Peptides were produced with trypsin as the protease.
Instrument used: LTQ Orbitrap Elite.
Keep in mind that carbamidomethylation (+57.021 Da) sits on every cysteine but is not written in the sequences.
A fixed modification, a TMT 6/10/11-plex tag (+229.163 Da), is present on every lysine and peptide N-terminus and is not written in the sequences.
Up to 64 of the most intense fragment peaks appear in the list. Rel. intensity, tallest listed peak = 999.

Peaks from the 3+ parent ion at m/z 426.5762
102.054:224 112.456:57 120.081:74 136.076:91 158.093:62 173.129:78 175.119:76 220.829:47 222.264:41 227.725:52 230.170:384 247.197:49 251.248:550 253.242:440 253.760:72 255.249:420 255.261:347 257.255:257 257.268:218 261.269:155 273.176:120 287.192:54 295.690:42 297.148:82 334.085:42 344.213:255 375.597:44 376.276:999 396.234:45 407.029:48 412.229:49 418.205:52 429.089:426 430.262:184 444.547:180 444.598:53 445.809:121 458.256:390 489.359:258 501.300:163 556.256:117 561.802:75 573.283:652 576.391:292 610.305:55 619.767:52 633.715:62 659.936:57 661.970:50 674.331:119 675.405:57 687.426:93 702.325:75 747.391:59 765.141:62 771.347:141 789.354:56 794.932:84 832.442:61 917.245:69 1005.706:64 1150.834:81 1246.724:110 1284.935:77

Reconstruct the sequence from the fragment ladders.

The precursor has m/z 426.5762 and charge 3+, which gives a neutral mass of 1276.707 Da.

y ladder, read from the C-terminal end, beginning with water plus a proton (19.018):
y1 376.276: +357.258 = K(+229.16)
y2 489.359: +113.083 = L/I
y3 576.391: +87.032 = S
Mass difference, last y ion to MH+: 701.32 = residues left unassigned

Here is the b series, read from the N-terminus and starting from a proton (1.007):
b1 287.192: +286.185 = G with the terminal +229.16
b2 344.213: +57.021 = G
b3 458.256: +114.043 = N
b4 573.283: +115.027 = D
b5 702.325: +129.042 = E
b6 789.354: +87.029 = S
Taking water and the last b ion from MH+ leaves 470.35 = a gap (could be K(+229.16) + L/I, in either order)

The peptide that matches is GGNDESLK, with a calculated mass of 1276.703 Da. The mass differences alone cannot distinguish L from I.

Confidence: 0.99
Marked peaks: 376.28 y1, 489.36 y2, 576.39 y3, 287.19 b1, 344.21 b2, 458.26 b3, 573.28 b4, 702.33 b5, 789.35 b6, 687.43 y4-H2O, 556.26 b4-NH3, 771.35 b6-H2O, 430.26 a3, 674.33 a5, 102.05 imm. E, 230.17 whole tag